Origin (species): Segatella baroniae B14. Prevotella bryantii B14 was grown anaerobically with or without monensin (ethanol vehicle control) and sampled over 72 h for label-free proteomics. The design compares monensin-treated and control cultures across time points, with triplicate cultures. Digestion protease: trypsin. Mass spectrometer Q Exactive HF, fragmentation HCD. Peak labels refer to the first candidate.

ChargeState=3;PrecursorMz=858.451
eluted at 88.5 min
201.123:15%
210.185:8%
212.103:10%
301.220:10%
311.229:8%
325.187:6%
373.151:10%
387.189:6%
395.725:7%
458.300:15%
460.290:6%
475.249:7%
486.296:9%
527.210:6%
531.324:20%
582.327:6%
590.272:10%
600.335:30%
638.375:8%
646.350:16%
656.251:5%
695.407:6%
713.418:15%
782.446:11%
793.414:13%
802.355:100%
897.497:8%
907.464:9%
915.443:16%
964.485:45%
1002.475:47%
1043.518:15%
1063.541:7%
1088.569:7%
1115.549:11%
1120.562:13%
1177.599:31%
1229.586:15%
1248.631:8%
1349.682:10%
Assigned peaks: 460.290 y4, 531.324 y5 +A, 646.350 y6 +D, 793.414 y7 +F, 907.464 y8 +N, 964.485 y9 +G, 1063.541 y10 +V, 1120.562 y11 +G, 1177.599 y12 +G, 1248.631 y13 +A, 1349.682 y14 +T, 201.123 a2, 325.187 internal IPN
What it could be:
* DIPNLSLITSAVTAGGVGNFDATALR | probable
Theoretical neutral mass: 2572.3497 Da | Share of listed intensity explained: 33% | Cleavages seen: 11 of 25 | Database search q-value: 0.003 | Protein match: Peptidase, M16 family (PBR_0432, D8DUF2) | Protein's organism: Segatella baroniae | Observed mass: 2572.331 Da | Order not fixed by the main ion series: D1-V12, T23-R26